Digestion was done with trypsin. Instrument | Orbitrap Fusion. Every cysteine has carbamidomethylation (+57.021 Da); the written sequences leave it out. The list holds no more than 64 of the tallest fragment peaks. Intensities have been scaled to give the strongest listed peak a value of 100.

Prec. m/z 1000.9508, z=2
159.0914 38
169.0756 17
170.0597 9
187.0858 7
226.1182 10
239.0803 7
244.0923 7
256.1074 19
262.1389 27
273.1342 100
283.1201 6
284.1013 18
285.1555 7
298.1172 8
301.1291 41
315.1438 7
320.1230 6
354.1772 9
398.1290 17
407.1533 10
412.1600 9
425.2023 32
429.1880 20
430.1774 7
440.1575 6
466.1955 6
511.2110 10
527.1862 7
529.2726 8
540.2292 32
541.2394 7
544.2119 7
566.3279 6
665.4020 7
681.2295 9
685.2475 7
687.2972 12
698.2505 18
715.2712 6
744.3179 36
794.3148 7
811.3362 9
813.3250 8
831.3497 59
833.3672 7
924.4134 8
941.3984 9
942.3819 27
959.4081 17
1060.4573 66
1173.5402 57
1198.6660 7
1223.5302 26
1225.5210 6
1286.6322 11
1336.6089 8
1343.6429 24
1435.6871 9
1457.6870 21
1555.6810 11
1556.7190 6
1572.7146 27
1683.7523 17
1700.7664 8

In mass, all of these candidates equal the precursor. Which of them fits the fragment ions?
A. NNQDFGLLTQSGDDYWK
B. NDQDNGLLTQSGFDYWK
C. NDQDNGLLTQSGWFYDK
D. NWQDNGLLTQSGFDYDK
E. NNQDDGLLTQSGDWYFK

NWQDNGLLTQSGFDYDK, labeled D. Matched b and y ions stand at 0 for A, 0 for B, 2 for C, 18 for D and 0 for E.

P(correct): 0.99
Identified fragments: 262.1389 y2 +DK | 425.2023 y3 +Y | 540.2292 y4 +D | 687.2972 y5 +F | 744.3179 y6 +G | 831.3497 y7 +S | 959.4081 y8 +Q | 1060.4573 y9 +T | 1173.5402 y10 +L | 1286.6322 y11 +L | 1343.6429 y12 +G | 1457.6870 y13 +N | 1572.7146 y14 +D | 1700.7664 y15 +Q | 301.1291 b2 +NW | 429.1880 b3 +Q | 544.2119 b4 +D | 715.2712 b6 +NG | 941.3984 y8-H2O | 942.3819 y8-NH3 | 1555.6810 y14-NH3 | 1683.7523 y15-NH3 | 283.1201 b2-H2O | 284.1013 b2-NH3 | 412.1600 b3-NH3 | 527.1862 b4-NH3 | 698.2505 b6-NH3 | 811.3362 b7-NH3 | 924.4134 b8-NH3 | 273.1342 a2 | 244.0923 internal QD | 285.1555 internal NGL | 315.1438 internal WQ | 320.1230 internal GFD | 407.1533 internal SGFD | 159.0914 W immonium